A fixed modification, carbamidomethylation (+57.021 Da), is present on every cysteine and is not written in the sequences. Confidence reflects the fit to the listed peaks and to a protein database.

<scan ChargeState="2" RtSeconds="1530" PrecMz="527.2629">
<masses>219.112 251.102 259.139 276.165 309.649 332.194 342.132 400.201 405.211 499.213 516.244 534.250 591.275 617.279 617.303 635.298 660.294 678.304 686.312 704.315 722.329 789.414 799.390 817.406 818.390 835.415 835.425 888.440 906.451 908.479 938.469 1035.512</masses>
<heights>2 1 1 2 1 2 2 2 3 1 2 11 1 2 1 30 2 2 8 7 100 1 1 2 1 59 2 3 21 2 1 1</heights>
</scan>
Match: FAISTEETR
Estimated confidence: 99%
Mods: none
Chemical formula: C45H72N12O17
Calculated mass: 1052.5138 Da
Precursor error: -2.5 ppm
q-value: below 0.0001
Source protein: Beta sliding clamp (dnaN, B8GXP6)
Protein's organism: Caulobacter vibrioides
Residues the ladder does not order: T8-R9
Identified fragments: 276.165 is y2; 405.211 is y3; 534.250 is y4; 635.298 is y5; 722.329 is y6; 835.415 is y7; 906.451 is y8; 219.112 is b2; 332.194 is b3; 259.139 is y2-NH3; 516.244 is y4-H2O; 704.315 is y6-H2O; 817.406 is y7-H2O; 818.390 is y7-NH3; 888.440 is y8-H2O

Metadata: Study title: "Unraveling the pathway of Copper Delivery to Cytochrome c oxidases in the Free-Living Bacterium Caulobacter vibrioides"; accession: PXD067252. Organism(s): Caulobacter vibrioides NA1000. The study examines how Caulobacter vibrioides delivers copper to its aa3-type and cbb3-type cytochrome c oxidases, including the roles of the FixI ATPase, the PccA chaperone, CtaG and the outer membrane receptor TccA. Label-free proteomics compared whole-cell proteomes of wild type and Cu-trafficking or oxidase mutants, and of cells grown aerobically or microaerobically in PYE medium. Experimental condition: strain: NA1000; material: whole cells. The proteins underwent trypsin digestion. The spectra were recorded on timsTOF Pro.